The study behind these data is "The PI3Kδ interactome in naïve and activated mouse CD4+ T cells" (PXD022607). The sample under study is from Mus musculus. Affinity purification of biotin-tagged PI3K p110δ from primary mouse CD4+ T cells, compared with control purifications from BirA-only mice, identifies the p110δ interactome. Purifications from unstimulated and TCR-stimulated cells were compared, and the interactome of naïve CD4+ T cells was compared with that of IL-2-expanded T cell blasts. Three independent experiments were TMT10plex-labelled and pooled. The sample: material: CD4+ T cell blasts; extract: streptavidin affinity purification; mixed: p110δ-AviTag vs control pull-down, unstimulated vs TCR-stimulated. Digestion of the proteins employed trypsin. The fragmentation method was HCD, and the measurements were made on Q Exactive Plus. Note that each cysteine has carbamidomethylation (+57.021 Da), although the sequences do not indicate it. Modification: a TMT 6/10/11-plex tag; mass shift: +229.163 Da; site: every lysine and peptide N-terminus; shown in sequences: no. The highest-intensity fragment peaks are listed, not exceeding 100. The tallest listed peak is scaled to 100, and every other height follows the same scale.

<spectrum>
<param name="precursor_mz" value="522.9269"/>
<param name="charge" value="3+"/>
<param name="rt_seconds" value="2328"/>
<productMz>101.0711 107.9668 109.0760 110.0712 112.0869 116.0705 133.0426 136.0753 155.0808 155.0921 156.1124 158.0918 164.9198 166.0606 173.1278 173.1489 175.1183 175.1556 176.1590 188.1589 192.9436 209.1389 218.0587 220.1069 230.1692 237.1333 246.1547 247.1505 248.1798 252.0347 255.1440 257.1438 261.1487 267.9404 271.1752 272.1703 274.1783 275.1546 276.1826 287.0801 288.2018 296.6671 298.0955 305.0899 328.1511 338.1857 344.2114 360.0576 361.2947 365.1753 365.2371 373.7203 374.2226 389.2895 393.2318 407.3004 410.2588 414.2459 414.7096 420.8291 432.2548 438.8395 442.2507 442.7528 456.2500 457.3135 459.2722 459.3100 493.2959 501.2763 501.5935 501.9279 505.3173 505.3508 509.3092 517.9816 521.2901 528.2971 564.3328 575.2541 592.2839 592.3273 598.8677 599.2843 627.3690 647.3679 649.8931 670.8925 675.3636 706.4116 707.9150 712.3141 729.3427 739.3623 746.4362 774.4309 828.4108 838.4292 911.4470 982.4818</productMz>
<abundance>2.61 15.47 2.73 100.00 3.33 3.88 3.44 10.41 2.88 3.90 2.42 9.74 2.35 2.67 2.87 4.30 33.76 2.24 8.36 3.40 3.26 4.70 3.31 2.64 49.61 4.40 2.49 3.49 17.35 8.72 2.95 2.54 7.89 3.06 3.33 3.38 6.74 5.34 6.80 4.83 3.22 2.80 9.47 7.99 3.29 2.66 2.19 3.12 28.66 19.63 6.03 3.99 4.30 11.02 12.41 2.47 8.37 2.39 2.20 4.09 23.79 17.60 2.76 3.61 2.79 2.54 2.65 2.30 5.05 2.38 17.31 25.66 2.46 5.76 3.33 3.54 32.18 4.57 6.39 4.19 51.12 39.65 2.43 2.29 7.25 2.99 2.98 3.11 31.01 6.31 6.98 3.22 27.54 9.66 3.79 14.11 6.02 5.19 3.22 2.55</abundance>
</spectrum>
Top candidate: YQAM(ox)VHCGSIR (99%)
Mods: oxidation on M4 | Formula: C63[13C]4H108N19[15N]O19S2 | Monoisotopic mass: 1565.7646 Da | Error: -3.6 ppm | Share of listed intensity explained: 66% | From protein: GTP-binding protein 1 (Gtpbp1, O08582) | Neutral mass: 1565.759 Da
Peak labels: y_1 at 175.1183; y_2 at 288.2018; y_4 at 432.2548; y_5 at 592.2839; y_6 at 729.3427; y_6++ at 365.1753; y_7 at 828.4108; y_7++ at 414.7096; b_1 at 393.2318; b_2 at 521.2901; b_3 at 592.3273; b_4 at 739.3623; b_5 at 838.4292; y_1-NH3 at 158.0918; y_2-NH3 at 271.1752; y_4-H2O at 414.2459; y_5-NH3 at 575.2541; y_6-NH3 at 712.3141; y_8-CH4SO at 911.4470; y_9-CH4SO at 982.4818; b_4-CH4SO at 675.3636; b_5-CH4SO at 774.4309; a_1 at 365.2371; a_2 at 493.2959; a_3 at 564.3328; prec-CH4SO+++ at 501.5935; int VH-CO at 209.1389; int CG at 218.0587; int VH at 237.1333; int CGS-H2O at 287.0801; int HC at 298.0955; int CGS at 305.0899; immonium Q at 101.0711; immonium H at 110.0712; immonium R-NH3 at 112.0869; immonium C(cam) at 133.0426; immonium Y at 136.0753; tag ion at 230.1692; prec-CH4SO+++ isotope at 501.9279